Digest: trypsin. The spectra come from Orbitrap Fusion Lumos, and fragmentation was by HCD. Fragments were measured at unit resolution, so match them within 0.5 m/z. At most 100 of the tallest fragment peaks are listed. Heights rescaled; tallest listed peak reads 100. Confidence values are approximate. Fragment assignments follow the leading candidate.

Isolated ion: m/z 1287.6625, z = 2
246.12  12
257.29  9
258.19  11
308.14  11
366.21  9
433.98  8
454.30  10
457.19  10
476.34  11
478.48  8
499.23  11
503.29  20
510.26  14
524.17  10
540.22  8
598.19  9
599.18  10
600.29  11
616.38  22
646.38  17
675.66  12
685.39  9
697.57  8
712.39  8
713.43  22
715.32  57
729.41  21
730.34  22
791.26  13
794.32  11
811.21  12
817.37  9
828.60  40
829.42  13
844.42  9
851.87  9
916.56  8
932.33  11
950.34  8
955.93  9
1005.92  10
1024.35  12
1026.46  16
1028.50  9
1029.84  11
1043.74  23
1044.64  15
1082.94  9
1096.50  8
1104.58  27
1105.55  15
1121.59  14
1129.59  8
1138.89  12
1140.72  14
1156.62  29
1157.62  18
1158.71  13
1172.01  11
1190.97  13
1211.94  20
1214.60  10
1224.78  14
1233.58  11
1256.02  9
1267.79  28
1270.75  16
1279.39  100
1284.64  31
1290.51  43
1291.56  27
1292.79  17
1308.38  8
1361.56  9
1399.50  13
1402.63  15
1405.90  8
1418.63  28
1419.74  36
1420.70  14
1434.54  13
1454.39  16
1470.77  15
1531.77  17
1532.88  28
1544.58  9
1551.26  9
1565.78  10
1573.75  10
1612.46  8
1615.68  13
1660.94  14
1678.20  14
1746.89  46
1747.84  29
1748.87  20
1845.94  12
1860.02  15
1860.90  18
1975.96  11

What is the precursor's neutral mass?
The calculation (m/z − 1.00728) × 2 returns 2573.310 Da.

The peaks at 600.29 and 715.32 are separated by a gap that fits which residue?
The observed gap, 115.03, agrees with the residue mass of aspartate (D), 115.03.

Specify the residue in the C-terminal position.
Arginine [R].

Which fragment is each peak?
246.12 → y2 +AR
503.29 → y4 +QE
616.38 → y5 +I
729.41 → y6 +I
844.42 → y7 +D
1104.58 → y9 +ME
1233.58 → y10 +E
1290.51 → y11 +G
1418.63 → y12 +Q
1531.77 → y13 +I
1746.89 → y15 +SQ
1860.02 → y16 +I
257.29 → b2 +KK
499.23 → b4 +LE
600.29 → b5 +T
715.32 → b6 +D
828.60 → b7 +I
1043.74 → b9 +SQ
1156.62 → b10 +I
1284.64 → b11 +Q
1470.77 → b13 +GE
1845.94 → b16 +MED
712.39 → y6-NH3
1026.46 → b9-NH3
1267.79 → b11-NH3
829.42 → b7 M+1
1044.64 → b9 M+1
1105.55 → y9 M+1
1157.62 → b10 M+1
1291.56 → y11 M+1
1747.84 → y15 M+1
1860.90 → y16 M+1

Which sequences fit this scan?
1) KKLETDISQIQGEMEDIIQEAR - very strong

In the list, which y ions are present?
y2, y4, y5, y6, y7, y9, y10, y11, y12, y13, y15 and y16.